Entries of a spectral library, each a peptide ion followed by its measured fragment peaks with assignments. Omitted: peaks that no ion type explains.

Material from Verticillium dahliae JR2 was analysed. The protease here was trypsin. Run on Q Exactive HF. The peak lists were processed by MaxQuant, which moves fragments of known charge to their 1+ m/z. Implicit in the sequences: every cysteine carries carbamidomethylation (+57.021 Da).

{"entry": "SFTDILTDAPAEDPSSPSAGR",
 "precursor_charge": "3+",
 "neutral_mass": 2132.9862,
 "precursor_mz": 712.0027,
 "peak_list": [[157.097,2,"int(PS-CO)"],[167.081,2,"int(PS-H2O)"],[169.098,13,"int(AP)"],[175.119,4,"y1"],[185.092,3,"int(PS)"],[201.087,2,"int(AE)"],[201.124,5,"int(DI-CO)"],[207.113,21,"a2"],[213.087,6,"int(DP)"],[217.082,6,"int(TD)"],[229.119,3,"int(DI)"],[235.108,11,"b2"],[244.134,2,"y5++"],[278.646,2,"y6-H2O++"],[298.139,8,"int(PAE)"],[318.143,2,"b3-H2O"],[330.167,6,"int(TDI)"],[364.151,2,"int(FTD)"],[379.693,3,"y8++"],[390.214,7,"y4"],[413.167,24,"int(PAED)"],[433.171,4,"b4-H2O"],[451.184,10,"b4"],[487.261,27,"y5"],[528.249,3,"y11-H2O++"],[536.271,2,"a5"],[546.256,4,"b5-H2O"],[564.268,6,"b5"],[574.297,16,"y6"],[585.771,2,"y12++"],[661.328,21,"y7"],[741.357,3,"y8-NH3"],[758.379,100,"y8"],[873.402,11,"y9"],[875.425,3,"b8-H2O"],[946.437,5,"b9-H2O"],[1002.444,3,"y10"],[1073.475,3,"y11"],[1170.524,9,"y12"]]}
Conf.: 0.99

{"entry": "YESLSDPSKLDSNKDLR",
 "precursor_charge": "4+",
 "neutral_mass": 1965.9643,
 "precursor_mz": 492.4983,
 "peak_list": [[136.076,100,"imm Y"],[157.097,4,"int(PS-CO)"],[173.129,65,"int(SL-CO)"],[175.119,11,"y1"],[185.092,3,"int(PS)"],[189.087,3,"int(ES-CO)"],[199.072,3,"int(ES-H2O)"],[201.124,16,"int(SL)"],[216.135,3,"int(SK)"],[217.081,3,"int(ES)"],[265.118,48,"a2"],[288.203,92,"y2"],[293.114,12,"b2"],[313.188,12,"int(PSK)"],[380.142,3,"b3"],[403.230,9,"y3"],[424.902,3,"y11+++"],[426.272,3,"int(PSKL)"],[541.297,4,"int(PSKLD)"],[628.328,6,"int(PSKLDS)"],[645.369,3,"y5"],[732.400,18,"y6"],[847.428,29,"y7"],[943.487,2,"y8-NH3"],[960.510,41,"y8"],[1088.599,3,"y9"],[1175.638,6,"y10"],[1272.690,40,"y11"],[1474.744,9,"y13"]]}
Conf.: 0.99

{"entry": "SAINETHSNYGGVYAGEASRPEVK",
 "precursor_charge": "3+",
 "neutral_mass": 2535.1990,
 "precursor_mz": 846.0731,
 "peak_list": [[209.091,3,"int(PE-H2O)"],[227.104,5,"int(PE)"],[228.136,3,"int(IN)"],[246.182,12,"y2"],[272.161,5,"b3"],[472.277,12,"y4"],[522.278,5,"y10++"],[603.810,5,"y11++"],[607.762,4,"b12-NH3++"],[616.269,9,"b12++"],[715.410,12,"y6"],[725.354,3,"a7"],[735.348,3,"b7-H2O"],[753.341,5,"b7"],[786.450,24,"y7"],[840.402,3,"precursor-NH3+++"],[915.483,13,"y8"],[954.428,5,"b9"],[972.511,100,"y9"],[1011.469,3,"y19++"],[1043.550,84,"y10"],[1067.002,2,"y20-H2O++"],[1117.475,13,"b10"],[1146.521,3,"a11"],[1174.503,3,"b11"],[1206.610,57,"y11"],[1213.514,7,"b12-H2O"],[1231.540,55,"b12"],[1302.600,3,"a13"],[1330.599,51,"b13"],[1362.687,3,"y13"],[1419.703,3,"y14"],[1493.647,4,"b14"]]}
Conf.: 0.99